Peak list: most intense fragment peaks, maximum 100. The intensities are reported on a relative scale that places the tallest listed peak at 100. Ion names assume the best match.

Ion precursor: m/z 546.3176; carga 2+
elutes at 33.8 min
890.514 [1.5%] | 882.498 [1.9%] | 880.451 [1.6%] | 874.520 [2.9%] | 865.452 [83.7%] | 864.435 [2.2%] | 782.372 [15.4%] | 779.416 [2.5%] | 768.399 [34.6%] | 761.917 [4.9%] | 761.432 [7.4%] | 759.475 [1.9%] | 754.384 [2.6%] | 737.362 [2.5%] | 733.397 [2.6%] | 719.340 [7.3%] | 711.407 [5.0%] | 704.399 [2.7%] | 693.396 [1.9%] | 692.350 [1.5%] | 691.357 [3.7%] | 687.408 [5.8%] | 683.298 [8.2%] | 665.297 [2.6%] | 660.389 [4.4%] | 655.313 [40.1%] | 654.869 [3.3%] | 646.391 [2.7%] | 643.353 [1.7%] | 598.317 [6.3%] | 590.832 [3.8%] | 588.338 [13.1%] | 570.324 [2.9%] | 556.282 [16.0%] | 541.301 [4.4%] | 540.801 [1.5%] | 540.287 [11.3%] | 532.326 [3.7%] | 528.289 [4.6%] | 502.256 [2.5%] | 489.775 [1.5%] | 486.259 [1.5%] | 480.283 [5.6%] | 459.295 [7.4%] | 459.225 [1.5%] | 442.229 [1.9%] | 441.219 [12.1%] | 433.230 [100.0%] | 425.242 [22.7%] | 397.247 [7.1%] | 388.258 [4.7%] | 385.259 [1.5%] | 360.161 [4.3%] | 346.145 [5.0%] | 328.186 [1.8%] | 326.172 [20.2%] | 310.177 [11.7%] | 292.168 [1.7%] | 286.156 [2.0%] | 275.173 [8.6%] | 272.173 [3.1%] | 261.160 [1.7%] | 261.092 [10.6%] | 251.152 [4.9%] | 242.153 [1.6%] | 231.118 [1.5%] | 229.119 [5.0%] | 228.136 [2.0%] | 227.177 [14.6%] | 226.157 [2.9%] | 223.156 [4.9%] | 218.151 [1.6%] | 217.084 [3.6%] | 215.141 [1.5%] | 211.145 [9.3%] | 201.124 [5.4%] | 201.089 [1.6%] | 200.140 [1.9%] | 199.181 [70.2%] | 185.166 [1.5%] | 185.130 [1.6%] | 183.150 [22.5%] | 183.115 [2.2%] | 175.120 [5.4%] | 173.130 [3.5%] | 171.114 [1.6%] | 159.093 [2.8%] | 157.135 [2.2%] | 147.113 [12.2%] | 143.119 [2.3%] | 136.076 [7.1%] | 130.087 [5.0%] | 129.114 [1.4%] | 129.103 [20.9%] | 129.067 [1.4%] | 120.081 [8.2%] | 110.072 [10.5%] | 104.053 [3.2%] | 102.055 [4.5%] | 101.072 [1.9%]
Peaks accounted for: 147.113 (y1 +K), 310.177 (y2 +Y), 441.219 (y3 +M), 540.287 (y4 +V), 655.313 (y5 +D), 768.399 (y6 +L), 865.452 (y7 +P), 433.230 (y7^2), 489.775 (y8^2 +I), 227.177 (b2 +LI), 129.103 (y1-18), 130.087 (y1-17), 292.168 (y2-18), 199.181 (a2), 183.150 (internal-IP-28), 201.124 (internal-LD-28), 211.145 (internal-IP), 229.119 (internal-LD), 231.118 (internal-VM), 326.172 (internal-PLD), 328.186 (internal-LDV), 346.145 (internal-DVM), 425.242 (internal-PLDV), 556.282 (internal-PLDVM), 104.053 (immonium M), 136.076 (immonium Y)
Peptide call: LIPLDVMYK (very strong, 99%)
PTMs: none
Chemical formula: C52H86N10O13S
Monoisotopic mass: 1090.6097 Da
Error: +10.1 ppm
Cleavages seen: 8 of 8
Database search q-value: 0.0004
Source protein: Type-2 serine--tRNA ligase (serS, O30520)
Precursor neutral mass: 1090.621 Da

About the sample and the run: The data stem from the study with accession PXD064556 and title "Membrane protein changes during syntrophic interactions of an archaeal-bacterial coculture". Species listed for the study: Nitratidesulfovibrio vulgaris str. Hildenborough and Methanococcus maripaludis S2. Sample details: material: whole cells; medium: CCMA medium, anaerobic, 37 °C; time: stationary phase. Digestion enzyme: trypsin. Mass spectrometer Orbitrap Exploris 480, fragmentation HCD.